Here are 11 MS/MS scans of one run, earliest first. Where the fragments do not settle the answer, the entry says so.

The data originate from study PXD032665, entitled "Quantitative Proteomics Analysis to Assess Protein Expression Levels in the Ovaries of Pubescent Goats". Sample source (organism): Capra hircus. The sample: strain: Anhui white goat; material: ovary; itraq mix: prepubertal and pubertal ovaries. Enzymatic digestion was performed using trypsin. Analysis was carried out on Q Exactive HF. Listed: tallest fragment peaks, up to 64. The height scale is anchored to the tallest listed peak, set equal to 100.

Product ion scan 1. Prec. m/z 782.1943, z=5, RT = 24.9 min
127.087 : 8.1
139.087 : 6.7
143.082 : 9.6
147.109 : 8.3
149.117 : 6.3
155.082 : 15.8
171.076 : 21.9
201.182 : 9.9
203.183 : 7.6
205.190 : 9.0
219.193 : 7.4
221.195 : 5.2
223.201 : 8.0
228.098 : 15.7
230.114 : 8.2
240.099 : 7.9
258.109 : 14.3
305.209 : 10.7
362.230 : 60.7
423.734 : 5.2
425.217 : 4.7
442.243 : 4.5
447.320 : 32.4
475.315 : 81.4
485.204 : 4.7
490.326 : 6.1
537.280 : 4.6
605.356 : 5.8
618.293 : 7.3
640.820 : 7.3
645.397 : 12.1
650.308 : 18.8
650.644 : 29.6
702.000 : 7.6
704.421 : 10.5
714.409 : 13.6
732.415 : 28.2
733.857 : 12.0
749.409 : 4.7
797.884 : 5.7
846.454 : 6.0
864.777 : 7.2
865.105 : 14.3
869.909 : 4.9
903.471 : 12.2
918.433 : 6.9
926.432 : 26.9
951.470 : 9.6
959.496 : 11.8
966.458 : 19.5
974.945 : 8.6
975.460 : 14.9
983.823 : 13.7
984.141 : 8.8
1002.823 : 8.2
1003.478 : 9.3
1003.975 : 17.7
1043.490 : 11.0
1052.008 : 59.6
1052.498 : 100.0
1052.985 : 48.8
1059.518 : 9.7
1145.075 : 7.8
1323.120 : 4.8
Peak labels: none made
Best candidate: none found

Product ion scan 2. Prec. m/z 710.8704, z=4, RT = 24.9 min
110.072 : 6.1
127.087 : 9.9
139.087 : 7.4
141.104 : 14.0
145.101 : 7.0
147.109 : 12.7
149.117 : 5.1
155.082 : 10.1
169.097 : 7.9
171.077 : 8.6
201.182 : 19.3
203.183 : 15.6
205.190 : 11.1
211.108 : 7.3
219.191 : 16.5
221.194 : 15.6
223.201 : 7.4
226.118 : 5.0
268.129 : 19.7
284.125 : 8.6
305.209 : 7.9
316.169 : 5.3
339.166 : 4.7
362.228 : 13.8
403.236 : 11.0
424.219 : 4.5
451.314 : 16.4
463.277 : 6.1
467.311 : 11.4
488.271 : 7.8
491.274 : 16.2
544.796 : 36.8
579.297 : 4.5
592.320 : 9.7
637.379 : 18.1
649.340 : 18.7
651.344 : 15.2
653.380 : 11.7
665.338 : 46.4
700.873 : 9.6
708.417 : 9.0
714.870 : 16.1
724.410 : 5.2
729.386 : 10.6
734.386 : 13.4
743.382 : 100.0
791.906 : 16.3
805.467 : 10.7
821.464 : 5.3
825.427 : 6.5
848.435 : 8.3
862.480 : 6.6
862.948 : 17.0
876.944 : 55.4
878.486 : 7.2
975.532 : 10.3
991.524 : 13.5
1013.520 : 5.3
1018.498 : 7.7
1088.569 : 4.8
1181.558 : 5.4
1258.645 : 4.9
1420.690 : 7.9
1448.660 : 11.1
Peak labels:
451.314,y1 +K[+304.2054]
637.379,y3 +GE
708.417,y4 +A
805.467,y5 +P
403.236,y5^2
862.480,y6 +G
975.532,y7 +P[+15.9949]
488.271,y7^2
1088.569,y8 +P[+15.9949]
544.796,y8^2
1258.645,y10 +P[+15.9949]G
362.228,b1 +[+304.2054]-G
491.274,b2 +E
592.320,b3 +T
649.340,b4 +G
665.338,b11^2
714.870,b12^2 +V
743.382,b13^2 +G
791.906,b14^2 +P
848.435,b15^2 +P[+15.9949]
876.944,b16^2 +G
1018.498,b19^2 +P[+15.9949]P[+15.9949]G
1013.520,b8-17
734.386,b13-18^2
463.277,a2
127.087,internal GP-28
155.082,internal GP
169.097,internal PA
171.077,internal P[+15.9949]G
211.108,internal PP[+15.9949]
226.118,internal GPA
268.129,internal GPP[+15.9949]
284.125,internal P[+15.9949]GP[+15.9949]
339.166,internal P[+15.9949]GPA
305.209,cleaved tag
Best candidate: [+304.2054]-GETGPAGRP[+15.9949]GEVGPP[+15.9949]GP[+15.9949]P[+15.9949]GPAGEK[+304.2054]
Probability: 65%

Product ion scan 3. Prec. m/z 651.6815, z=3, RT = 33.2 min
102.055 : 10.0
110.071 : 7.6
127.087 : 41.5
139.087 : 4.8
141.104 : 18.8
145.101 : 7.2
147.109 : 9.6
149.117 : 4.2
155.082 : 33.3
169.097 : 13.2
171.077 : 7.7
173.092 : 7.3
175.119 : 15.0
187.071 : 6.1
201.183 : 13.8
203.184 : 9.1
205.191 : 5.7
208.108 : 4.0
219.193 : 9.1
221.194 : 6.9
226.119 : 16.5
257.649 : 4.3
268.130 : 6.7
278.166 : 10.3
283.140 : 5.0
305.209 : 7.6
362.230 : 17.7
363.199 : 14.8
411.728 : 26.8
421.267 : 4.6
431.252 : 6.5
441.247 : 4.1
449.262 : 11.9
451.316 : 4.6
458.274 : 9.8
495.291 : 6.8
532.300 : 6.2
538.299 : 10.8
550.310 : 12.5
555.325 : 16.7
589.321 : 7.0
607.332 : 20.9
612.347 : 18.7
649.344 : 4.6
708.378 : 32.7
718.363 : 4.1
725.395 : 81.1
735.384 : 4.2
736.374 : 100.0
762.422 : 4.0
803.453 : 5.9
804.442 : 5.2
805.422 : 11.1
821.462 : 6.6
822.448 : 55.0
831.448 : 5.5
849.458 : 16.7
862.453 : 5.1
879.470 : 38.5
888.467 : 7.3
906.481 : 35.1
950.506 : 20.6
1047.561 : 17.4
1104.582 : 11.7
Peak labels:
175.119,y1 +R
458.274,y4 +P[+15.9949]GL
555.325,y5 +P
278.166,y5^2
612.347,y6 +G
725.395,y7 +P[+15.9949]
363.199,y7^2
822.448,y8 +P
411.728,y8^2
879.470,y9 +G
950.506,y10 +A
1047.561,y11 +P
1104.582,y12 +G
362.230,b1 +[+304.2054]-G
449.262,b2 +S
550.310,b3 +T
607.332,b4 +G
736.374,b5 +E
849.458,b6 +I
906.481,b7 +G
441.247,y4-17
538.299,y5-17
805.422,y8-17
431.252,b2-18
532.300,b3-18
589.321,b4-18
718.363,b5-18
831.448,b6-18
888.467,b7-18
421.267,a2
821.462,a6
127.087,internal GP-28
141.104,internal PA-28
155.082,internal GP
169.097,internal PA
171.077,internal P[+15.9949]G
187.071,internal GE
226.119,internal GPA
268.130,internal GPP[+15.9949]
283.140,internal GPAG
102.055,immonium E
Best candidate: [+304.2054]-GSTGEIGPAGPP[+15.9949]GPP[+15.9949]GLR
Probability: 75%

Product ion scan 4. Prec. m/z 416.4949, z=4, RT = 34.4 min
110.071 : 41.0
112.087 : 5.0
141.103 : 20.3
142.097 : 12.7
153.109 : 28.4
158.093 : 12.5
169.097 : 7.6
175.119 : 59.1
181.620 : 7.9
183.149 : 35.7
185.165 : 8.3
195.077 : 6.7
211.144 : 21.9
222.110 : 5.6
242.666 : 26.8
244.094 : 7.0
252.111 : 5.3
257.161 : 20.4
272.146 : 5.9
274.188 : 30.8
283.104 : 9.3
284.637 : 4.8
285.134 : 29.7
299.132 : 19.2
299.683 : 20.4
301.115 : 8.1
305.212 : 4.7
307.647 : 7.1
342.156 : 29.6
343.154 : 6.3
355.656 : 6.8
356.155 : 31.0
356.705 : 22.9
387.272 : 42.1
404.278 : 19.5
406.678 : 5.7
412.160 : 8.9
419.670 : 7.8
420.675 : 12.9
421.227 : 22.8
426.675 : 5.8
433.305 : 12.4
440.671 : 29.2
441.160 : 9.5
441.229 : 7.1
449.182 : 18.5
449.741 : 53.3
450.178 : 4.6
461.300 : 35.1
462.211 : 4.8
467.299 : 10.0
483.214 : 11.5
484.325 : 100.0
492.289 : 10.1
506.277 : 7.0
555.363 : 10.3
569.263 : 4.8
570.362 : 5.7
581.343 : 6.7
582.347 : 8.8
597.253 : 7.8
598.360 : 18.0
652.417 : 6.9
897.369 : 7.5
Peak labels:
175.119,y1 +R
274.188,y2 +V
387.272,y3 +I
484.325,y4 +P
242.666,y4^2
555.363,y5 +A
652.417,y6 +P
404.278,b1 +[+304.2054]-V
598.360,b2 +H[+57.0215]
299.683,b2^2
356.705,b3^2 +N
421.227,b4^2 +E
449.741,b5^2 +G
506.277,b6^2 +L
158.093,y1-17
257.161,y2-17
467.299,y4-17
441.229,b5-17^2
570.362,a2
141.103,internal PA-28
169.097,internal PA
183.149,internal LP-28
211.144,internal LP
244.094,internal NE
283.104,internal NEG-18
301.115,internal NEG
110.071,immonium H
112.087,immonium R-17
305.212,cleaved tag
Best candidate: [+304.2054]-VH[+57.0215]NEGLPAPIVR
Probability: 70%

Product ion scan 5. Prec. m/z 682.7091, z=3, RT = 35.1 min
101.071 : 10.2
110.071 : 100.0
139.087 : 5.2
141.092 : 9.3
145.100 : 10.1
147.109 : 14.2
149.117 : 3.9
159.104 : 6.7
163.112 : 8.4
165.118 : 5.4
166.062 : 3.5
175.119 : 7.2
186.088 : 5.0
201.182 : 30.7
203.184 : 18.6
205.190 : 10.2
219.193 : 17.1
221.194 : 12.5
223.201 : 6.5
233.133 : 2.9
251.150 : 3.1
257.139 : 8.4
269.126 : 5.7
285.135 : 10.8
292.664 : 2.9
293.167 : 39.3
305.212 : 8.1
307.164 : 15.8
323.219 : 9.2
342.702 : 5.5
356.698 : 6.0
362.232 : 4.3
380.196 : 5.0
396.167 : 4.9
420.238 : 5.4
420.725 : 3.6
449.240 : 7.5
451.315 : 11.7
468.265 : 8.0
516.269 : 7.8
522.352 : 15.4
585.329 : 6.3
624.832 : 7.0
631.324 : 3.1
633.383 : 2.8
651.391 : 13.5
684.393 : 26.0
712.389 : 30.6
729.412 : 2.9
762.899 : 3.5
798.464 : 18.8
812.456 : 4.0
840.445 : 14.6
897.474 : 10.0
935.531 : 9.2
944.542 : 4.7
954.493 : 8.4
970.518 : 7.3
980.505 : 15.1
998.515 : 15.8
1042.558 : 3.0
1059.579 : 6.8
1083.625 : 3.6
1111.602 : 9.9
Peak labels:
451.315,y1 +K[+304.2054]
522.352,y2 +A
651.391,y3 +E
798.464,y4 +F
935.531,y5 +H
468.265,y5^2
362.232,b1 +[+304.2054]-G
516.269,b3 +D[-18.0106]G
712.389,b5 +PV
840.445,b6 +Q
897.474,b7 +G
998.515,b8 +T
1111.602,b9 +I
624.832,b10^2 +H
633.383,y3-18
980.505,b8-18
684.393,a5
812.456,a6
970.518,a8
186.088,internal QG
251.150,internal IH
257.139,internal HF-28
285.135,internal HF
101.071,immonium Q
110.071,immonium H
305.212,cleaved tag
Best candidate: [+304.2054]-GD[-18.0106]GPVQGTIHFEAK[+304.2054]
Probability: 85%
Matched intensity: 54% | Order taken from the database: D2-G3, P4-V5

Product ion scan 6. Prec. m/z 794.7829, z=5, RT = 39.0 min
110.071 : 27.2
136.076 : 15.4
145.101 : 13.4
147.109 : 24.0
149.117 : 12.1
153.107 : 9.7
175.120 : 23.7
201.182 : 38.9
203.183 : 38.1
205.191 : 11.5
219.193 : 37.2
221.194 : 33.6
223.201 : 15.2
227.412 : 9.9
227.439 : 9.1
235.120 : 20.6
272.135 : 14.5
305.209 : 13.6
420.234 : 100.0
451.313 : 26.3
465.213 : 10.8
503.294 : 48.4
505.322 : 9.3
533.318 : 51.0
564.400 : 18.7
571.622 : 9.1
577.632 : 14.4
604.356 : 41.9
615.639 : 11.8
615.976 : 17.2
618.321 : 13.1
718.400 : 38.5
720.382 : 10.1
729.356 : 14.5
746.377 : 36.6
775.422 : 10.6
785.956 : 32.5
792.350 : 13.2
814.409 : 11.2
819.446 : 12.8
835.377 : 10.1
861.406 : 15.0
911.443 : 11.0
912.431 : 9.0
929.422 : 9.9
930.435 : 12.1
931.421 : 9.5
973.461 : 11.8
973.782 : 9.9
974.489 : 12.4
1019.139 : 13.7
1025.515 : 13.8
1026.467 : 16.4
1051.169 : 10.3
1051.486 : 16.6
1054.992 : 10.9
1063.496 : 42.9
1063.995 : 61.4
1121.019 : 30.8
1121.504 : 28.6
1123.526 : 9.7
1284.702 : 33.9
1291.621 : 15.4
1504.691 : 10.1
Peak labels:
175.120,y1 +R
503.294,y4 +TIN
618.321,y5 +D
746.377,y6 +Q
861.406,y7 +D
974.489,y8 +I
1291.621,y11 +STE
1063.496,y18^2
1121.019,y19^2 +N[+0.9840]
420.234,b1 +[+304.2054]-D
533.318,b2 +I
604.356,b3 +A
718.400,b4 +N
819.446,b5 +T
272.135,y2-17
729.356,y6-17
973.461,y17-17^2
1054.992,y18-17^2
505.322,a2
235.120,internal PH
110.071,immonium H
136.076,immonium Y
1063.995,y18^2 M+1
Best candidate: [+304.2054]-DIANTPHELYRNN[+0.9840]YATMRPDSTEIDQDTINR at M+1
Probability: 70%
Alternative assignments: [+304.2054]-DIANTPHELYRN[+0.9840]NYATMRPDSTEIDQDTINR at M+1 (prob. 10%); [+304.2054]-DIANTPHELYRNNYATMRPDSTEIDQDTINR at M+2 (prob. 5%)
The extra dalton could be deamidation or an isotope peak.
Organism: Capra hircus

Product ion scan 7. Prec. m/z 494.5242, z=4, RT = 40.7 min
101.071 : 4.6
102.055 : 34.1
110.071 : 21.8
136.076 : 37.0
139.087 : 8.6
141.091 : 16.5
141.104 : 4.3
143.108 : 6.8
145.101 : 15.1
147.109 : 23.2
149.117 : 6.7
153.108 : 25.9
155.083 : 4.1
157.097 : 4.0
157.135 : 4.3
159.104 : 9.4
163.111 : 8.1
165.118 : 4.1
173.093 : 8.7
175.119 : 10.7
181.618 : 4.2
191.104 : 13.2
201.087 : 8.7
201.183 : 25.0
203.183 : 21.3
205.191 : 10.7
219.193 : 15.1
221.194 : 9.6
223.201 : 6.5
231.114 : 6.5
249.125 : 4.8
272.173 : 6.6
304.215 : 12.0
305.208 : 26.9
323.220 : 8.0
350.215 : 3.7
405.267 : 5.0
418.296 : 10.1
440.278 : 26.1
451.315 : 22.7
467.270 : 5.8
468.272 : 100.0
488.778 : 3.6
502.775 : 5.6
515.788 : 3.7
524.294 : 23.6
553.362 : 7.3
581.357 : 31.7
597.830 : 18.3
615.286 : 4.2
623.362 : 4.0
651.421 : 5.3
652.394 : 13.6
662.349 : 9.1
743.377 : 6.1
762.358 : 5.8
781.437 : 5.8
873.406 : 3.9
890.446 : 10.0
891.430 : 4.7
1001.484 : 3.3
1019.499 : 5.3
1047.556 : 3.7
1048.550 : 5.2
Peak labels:
451.315,y1 +K[+304.2054]
304.215,y2^2 +R
488.778,y6^2
524.294,y7^2 +A
597.830,y8^2 +F
662.349,y9^2 +E
468.272,b1 +[+304.2054]-Y
581.357,b2 +L
652.394,b3 +A
781.437,b4 +E
515.788,y7-17^2
440.278,a1
553.362,a2
102.055,immonium E
136.076,immonium Y
Best candidate: [+304.2054]-YLAEFAT[-18.0106]GNDRK[+304.2054]
Probability: 55%
Alternative assignments: [+304.2054]-YLAEFATGND[-18.0106]RK[+304.2054] (prob. 30%)
The doubt is over which residue is modified.

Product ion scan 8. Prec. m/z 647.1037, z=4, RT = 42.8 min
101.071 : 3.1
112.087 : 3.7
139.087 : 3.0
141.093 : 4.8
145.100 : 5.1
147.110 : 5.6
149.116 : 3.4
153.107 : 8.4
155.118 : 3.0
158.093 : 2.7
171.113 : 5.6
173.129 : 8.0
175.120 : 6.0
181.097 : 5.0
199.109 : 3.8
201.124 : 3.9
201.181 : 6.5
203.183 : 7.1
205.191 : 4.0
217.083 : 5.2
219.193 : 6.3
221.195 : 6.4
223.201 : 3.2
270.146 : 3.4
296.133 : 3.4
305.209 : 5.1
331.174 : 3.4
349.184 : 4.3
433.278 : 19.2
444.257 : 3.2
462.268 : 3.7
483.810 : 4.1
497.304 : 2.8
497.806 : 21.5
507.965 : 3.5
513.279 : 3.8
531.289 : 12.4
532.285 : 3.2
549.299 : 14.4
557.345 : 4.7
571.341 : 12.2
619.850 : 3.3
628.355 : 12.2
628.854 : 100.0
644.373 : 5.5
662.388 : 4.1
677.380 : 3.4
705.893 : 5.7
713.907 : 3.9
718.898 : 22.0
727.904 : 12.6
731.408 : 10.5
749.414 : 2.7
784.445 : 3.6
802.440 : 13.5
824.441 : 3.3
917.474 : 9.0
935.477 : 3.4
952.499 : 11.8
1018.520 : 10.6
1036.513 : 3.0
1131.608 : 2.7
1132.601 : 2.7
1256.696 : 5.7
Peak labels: none made
Best candidate: unassigned

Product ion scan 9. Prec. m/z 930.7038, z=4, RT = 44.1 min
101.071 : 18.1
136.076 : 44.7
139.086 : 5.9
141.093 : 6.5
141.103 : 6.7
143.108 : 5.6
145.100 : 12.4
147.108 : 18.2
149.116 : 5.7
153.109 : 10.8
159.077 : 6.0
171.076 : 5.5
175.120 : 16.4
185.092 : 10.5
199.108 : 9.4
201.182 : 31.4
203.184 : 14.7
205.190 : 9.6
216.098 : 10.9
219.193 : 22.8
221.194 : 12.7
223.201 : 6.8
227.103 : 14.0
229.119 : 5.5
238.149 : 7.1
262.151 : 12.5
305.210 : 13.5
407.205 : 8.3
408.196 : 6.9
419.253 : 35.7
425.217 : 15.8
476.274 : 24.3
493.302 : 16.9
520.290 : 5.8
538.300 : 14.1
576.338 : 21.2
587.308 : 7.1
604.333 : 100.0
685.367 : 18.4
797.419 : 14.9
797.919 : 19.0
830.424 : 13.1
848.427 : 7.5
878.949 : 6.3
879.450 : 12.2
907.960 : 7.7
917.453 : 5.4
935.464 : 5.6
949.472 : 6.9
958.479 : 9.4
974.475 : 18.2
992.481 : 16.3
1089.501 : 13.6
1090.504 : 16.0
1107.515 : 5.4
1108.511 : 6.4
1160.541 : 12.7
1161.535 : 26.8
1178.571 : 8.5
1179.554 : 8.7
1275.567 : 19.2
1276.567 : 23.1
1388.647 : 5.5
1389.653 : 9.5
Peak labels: none made
Best candidate: none found

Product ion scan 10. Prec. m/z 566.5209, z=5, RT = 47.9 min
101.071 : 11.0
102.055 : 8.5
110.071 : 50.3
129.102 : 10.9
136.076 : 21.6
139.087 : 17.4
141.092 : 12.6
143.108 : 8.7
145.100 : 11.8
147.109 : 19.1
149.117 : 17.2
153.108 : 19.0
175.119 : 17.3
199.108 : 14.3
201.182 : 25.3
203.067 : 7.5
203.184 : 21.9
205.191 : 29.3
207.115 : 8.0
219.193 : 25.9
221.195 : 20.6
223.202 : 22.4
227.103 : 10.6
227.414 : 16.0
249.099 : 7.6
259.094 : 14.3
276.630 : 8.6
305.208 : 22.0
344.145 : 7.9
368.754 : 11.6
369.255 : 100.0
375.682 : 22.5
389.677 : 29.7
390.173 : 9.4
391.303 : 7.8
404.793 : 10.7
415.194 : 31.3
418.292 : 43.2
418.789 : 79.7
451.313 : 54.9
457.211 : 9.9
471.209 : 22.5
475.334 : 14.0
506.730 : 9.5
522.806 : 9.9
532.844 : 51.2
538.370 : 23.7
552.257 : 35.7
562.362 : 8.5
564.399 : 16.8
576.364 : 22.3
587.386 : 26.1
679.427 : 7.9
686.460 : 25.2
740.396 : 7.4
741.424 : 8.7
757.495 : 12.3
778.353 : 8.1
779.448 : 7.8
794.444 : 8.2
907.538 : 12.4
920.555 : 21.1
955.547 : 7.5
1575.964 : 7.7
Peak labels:
451.313,y1 +K[+304.2054]
564.399,y2 +L
679.427,y3 +D
794.444,y4 +D
907.538,y5 +L
522.806,y6^2 +H
369.255,b1^2 +[+304.2054]-K[+304.2054]
418.789,b2^2 +V
475.334,b3^2 +L
532.844,b4^2 +D
576.364,b5^2 +S
779.448,b9^2
344.145,internal LDD
101.071,immonium Q
110.071,immonium H
Best candidate: [+304.2054]-K[+304.2054]VLDSFSN[+0.9840]GVQHLDDLK[+304.2054]
Probability: 90%
Matched intensity: 36% | Organism: Capra hircus | Order taken from the database: F6-G9, V10-Q11

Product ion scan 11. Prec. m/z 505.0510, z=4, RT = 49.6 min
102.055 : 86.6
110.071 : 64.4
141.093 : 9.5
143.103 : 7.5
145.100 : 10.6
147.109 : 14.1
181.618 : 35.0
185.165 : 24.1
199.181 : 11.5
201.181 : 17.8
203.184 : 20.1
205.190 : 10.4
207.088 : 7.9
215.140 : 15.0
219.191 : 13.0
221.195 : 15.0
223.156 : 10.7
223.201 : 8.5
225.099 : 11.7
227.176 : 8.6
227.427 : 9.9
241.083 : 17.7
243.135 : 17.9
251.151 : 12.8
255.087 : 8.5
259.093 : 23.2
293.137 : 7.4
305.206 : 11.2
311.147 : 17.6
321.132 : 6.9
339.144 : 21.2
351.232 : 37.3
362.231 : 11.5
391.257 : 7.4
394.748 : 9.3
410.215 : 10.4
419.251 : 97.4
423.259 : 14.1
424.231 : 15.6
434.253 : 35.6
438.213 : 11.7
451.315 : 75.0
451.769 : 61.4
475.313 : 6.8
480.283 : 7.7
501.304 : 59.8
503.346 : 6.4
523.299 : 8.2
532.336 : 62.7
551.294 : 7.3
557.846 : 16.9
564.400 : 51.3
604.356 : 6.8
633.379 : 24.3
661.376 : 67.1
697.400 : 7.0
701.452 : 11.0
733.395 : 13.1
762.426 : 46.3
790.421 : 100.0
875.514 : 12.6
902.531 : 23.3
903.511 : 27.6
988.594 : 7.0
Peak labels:
451.315,y1 +K[+304.2054]
564.400,y2 +L
701.452,y3 +H
351.232,y3^2
394.748,y4^2 +S
423.259,y5^2 +G
902.531,y6 +G
451.769,y6^2
501.304,y7^2 +V
557.846,y8^2 +L
362.231,b1 +[+304.2054]-G
475.313,b2 +L
661.376,b3 +E[+57.0215]
790.421,b4 +E
903.511,b5 +L
633.379,a3
762.426,a4
875.514,a5
199.181,internal LL-28
207.088,internal SH-18
215.140,internal EL-28
223.156,internal HL-28
225.099,internal SH
227.176,internal LL
243.135,internal EL
251.151,internal HL
102.055,immonium E
110.071,immonium H
Best candidate: [+304.2054]-GLE[+57.0215]ELLVGGSHLK[+304.2054]
Probability: 40%
Alternative assignments: [+304.2054]-GLEE[+57.0215]LLVGGSHLK[+304.2054] (prob. 10%)
The doubt is over which residue is modified.